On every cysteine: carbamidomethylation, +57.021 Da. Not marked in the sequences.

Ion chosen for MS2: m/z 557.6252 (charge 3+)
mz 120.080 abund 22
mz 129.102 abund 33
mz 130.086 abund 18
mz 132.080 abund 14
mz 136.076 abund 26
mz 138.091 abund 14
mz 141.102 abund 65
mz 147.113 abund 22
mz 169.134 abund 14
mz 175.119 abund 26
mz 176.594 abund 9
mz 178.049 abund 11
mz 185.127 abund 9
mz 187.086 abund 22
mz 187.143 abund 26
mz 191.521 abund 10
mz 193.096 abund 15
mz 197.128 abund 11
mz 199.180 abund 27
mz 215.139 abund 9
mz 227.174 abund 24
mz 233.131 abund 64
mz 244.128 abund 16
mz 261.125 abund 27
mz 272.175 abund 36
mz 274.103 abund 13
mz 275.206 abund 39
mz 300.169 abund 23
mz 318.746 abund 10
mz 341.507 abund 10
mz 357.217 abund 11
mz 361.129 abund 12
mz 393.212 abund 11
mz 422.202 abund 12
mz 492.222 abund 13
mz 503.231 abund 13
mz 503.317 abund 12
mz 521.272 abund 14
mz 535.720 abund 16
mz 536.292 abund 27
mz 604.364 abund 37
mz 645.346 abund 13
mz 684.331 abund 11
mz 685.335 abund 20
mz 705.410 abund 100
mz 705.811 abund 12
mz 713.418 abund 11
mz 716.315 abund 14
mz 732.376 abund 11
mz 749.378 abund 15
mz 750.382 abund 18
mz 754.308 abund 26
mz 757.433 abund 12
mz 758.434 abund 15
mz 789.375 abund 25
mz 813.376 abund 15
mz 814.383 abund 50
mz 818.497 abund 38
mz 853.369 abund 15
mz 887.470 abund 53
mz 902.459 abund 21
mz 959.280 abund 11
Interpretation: M(ox)LGYSGEVITTIDKK [almost certain]
Modified residues: oxidation on M1
Molecular formula: C73H123N17O25S
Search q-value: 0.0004
Precursor neutral mass: 1669.854 Da
Residues the ladder does not order: M1-L2, G3-E7, I12-D13
Explained peaks: 147.113 -> y1; 275.206 -> y2; 503.317 -> y4; 604.364 -> y5; 705.410 -> y6; 818.497 -> y7; 261.125 -> b2; 754.308 -> b7; 853.369 -> b8; 129.102 -> y1-H2O; 130.086 -> y1-NH3; 197.128 -> b2-CH4SO; 789.375 -> b8-CH4SO; 902.459 -> b9-CH4SO; 233.131 -> a2; 536.292 -> p-CH4SO+++; 274.103 -> internal SGE; 136.076 -> imm(Y)

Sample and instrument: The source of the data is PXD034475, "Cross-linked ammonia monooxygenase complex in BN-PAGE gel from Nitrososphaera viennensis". Material from Nitrososphaera viennensis EN76 was analysed. Digestion: trypsin. Fragmentation was carried out by HCD, with Q Exactive HF as the instrument.